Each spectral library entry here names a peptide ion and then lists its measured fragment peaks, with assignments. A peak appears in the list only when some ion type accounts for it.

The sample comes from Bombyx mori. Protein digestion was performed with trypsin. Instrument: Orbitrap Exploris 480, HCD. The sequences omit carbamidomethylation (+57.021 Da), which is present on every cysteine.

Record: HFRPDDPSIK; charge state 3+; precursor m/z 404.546
> 129.103 100.00 y1-18
> 147.114 94.43 y1
> 130.087 70.41 y1-17
> 384.677 51.76 b6^2
> 768.347 21.83 b6
> 433.203 15.32 b7^2
> 476.721 14.64 b8^2
> 444.285 14.11 y4
> 934.418 12.70 b8-18
> 467.715 11.33 b8-18^2
> 327.163 8.84 b5^2
Certainty: secure

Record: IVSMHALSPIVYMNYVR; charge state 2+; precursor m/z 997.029
> 1154.610 100.00 y9
> 1241.644 92.68 y10
> 1354.728 78.86 y11
> 1425.766 76.95 y12
> 639.332 55.18 b6
> 540.300 38.65 a5
> 568.295 36.01 b5
> 300.194 28.32 b3
> 209.105 26.17 HA internal
> 1562.825 22.36 y13
> 752.417 21.98 b7
> 427.175 19.32 SMHA internal
> 611.337 18.55 a6
> 213.161 17.48 b2
> 356.141 16.80 SMH internal
> 845.404 16.26 y6
> 839.450 16.00 b8
> 282.183 15.32 b3-18
> 185.166 13.78 a2
> 175.120 13.23 y1
> 781.913 11.36 y13^2
> 821.439 11.13 b8-18
> 944.470 10.13 y7
> 269.109 9.66 MH internal
> 340.146 8.51 MHA internal
> 322.189 8.28 HAL internal
> 682.339 7.11 y5
> 724.423 6.85 a7
> 181.110 6.77 HA-28 internal
> 409.219 6.72 HALS internal
> 621.320 6.40 y10^2
> 551.296 5.76 y4
> 1780.905 5.09 y15
Certainty: secure

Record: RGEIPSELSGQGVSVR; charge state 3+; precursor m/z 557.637
> 769.390 100.00 b7
> 789.428 64.51 y8
> 456.260 50.82 b4
> 175.120 50.32 y1
> 517.313 49.18 y5
> 702.395 45.90 y7
> 741.396 25.05 a7
> 361.222 21.91 y3
> 622.336 21.71 b6-18
> 640.347 17.38 b6
> 343.174 15.53 b3
> 645.372 14.93 y6
> 882.479 13.82 b8
> 902.514 10.55 y9
Certainty: secure

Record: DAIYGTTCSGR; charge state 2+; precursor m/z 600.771
> 901.390 100.00 y8
> 738.325 85.21 y7
> 187.073 31.10 b2
> 136.077 28.25 immonium Y
> 300.157 24.11 b3
> 159.078 18.69 a2
> 681.304 15.87 y6
> 580.254 13.18 y5
> 175.121 11.18 y1
> 883.378 10.10 y8-18
> 249.162 8.73 IY-28 internal
> 720.315 8.12 y7-18
> 479.205 7.62 y4
> 272.162 7.39 a3
> 1014.478 4.98 y9
> 221.094 3.85 YG internal
> 319.175 3.76 y3
> 277.155 3.57 IY internal
Certainty: secure